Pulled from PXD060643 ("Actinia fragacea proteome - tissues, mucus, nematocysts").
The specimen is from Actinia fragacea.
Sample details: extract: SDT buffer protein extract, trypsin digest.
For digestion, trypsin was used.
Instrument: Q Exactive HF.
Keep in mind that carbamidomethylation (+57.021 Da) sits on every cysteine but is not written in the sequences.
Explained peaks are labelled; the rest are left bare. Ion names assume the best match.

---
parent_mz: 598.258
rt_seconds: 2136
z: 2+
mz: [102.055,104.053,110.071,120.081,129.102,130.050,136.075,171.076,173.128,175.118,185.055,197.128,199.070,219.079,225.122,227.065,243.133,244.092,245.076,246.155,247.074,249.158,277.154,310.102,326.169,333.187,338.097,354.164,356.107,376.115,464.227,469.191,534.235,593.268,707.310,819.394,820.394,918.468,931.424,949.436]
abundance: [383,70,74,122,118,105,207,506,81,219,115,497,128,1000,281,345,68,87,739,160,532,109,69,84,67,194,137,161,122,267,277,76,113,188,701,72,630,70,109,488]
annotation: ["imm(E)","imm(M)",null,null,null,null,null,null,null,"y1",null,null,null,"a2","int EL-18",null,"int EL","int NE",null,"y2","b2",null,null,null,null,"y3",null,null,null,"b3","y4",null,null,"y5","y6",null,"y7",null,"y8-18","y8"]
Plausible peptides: {"DMELNEMSAR": "99%"}
Mods: none; Elemental formula: C46H78N14O19S2; Theoretical neutral mass: 1194.5009 Da; Share of listed intensity explained: 58%; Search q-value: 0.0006; Protein: Myosin-10-like (LOC116307794, A0A6P8J216)